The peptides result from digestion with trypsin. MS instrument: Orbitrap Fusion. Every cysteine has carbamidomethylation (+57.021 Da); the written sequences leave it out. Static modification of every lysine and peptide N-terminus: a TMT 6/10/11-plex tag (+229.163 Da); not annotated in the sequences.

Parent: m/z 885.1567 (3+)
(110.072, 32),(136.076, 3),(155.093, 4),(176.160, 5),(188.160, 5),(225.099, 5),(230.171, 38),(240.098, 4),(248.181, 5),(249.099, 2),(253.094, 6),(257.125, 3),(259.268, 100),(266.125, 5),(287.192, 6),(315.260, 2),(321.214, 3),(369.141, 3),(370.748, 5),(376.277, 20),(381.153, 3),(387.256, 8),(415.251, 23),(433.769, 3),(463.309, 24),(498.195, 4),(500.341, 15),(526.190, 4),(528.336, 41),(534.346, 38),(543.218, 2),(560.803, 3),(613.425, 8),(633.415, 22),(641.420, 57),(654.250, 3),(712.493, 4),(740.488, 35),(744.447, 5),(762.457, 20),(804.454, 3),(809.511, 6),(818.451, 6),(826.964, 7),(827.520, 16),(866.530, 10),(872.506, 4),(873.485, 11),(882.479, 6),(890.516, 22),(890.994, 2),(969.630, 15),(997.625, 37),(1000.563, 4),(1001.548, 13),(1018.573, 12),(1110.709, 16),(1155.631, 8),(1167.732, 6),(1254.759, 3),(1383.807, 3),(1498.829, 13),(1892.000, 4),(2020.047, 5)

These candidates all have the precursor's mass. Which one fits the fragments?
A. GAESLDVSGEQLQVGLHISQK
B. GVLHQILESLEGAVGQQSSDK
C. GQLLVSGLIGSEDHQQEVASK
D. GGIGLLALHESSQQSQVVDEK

Selected: C, GQLLVSGLIGSEDHQQEVASK.

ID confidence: 99%
Peak labels: 376.277 [y1]; 463.309 [y2]; 534.346 [y3]; 633.415 [y4]; 762.457 [y5]; 890.516 [y6]; 1018.573 [y7]; 1155.631 [y8]; 287.192 [b1]; 415.251 [b2]; 528.336 [b3]; 641.420 [b4]; 740.488 [b5]; 827.520 [b6]; 997.625 [b8]; 1110.709 [b9]; 1167.732 [b10]; 1254.759 [b11]; 1383.807 [b12]; 1498.829 [b13]; 818.451 [b14²⁺]; 882.479 [b15²⁺]; 1892.000 [b16]; 744.447 [y5-H2O]; 872.506 [y6-H2O]; 873.485 [y6-NH3]; 1000.563 [y7-H2O]; 1001.548 [y7-NH3]; 809.511 [b6-H2O]; 866.530 [b7-H2O]; 387.256 [a2]; 500.341 [a3]; 613.425 [a4]; 712.493 [a5]; 969.630 [a8]; 225.099 [DH-CO internal]; 253.094 [DH internal]; 257.125 [QQ internal]; 266.125 [HQ internal]; 381.153 [DHQ internal]; 110.072 [Imm-H]; 230.171 [whole tag]